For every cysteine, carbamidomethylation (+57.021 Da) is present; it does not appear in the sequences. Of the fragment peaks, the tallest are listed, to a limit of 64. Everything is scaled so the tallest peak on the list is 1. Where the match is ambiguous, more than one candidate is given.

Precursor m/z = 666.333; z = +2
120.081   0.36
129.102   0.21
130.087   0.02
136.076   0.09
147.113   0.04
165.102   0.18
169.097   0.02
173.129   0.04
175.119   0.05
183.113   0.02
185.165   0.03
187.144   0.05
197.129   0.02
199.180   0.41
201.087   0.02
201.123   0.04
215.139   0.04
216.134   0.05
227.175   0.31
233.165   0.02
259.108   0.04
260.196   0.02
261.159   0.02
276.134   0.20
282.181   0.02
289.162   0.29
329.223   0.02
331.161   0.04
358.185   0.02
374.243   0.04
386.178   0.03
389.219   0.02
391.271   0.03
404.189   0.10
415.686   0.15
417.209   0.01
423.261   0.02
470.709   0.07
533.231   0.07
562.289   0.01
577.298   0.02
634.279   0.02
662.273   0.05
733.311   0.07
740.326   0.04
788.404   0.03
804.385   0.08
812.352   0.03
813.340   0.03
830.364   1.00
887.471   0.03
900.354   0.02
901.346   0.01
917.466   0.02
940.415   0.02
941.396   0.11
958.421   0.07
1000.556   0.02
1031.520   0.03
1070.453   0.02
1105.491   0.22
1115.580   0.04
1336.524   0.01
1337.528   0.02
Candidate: LIFQPAEEDGGR (prob. 0.99)
Explained intensity: 72%; Bonds covered: 9 of 11; Order not fixed by the main ion series: none
Ions assigned: y8 = 830.36, a2 = 199.18, immonium F = 120.08, b2 = 227.18, y3 = 289.16, y10 = 1105.49, internal FQ = 276.13, y8(2+) = 415.69, y9-NH3 = 941.40, y4 = 404.19, y5 = 533.23, y9 = 958.42, y7 = 733.31, y9-H2O(2+) = 470.71, y6 = 662.27, y1 = 175.12, b3 = 374.24, y8-H2O = 812.35, y8-NH3 = 813.34, y4-H2O = 386.18, internal IFQ = 389.22, y9-H2O = 940.42, internal PA = 169.10, internal IF = 261.16, internal AE = 201.09, internal IF-CO = 233.17

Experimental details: Sample details: organism: Metallosphaera javensis and Candidatus Micrarchaeota ARM-1; material: whole cells; treatment: co-culture with symbiont ARM-1. For digestion, trypsin was used. Mass spectrometer: Orbitrap Exploris 480. Fragmentation method: HCD.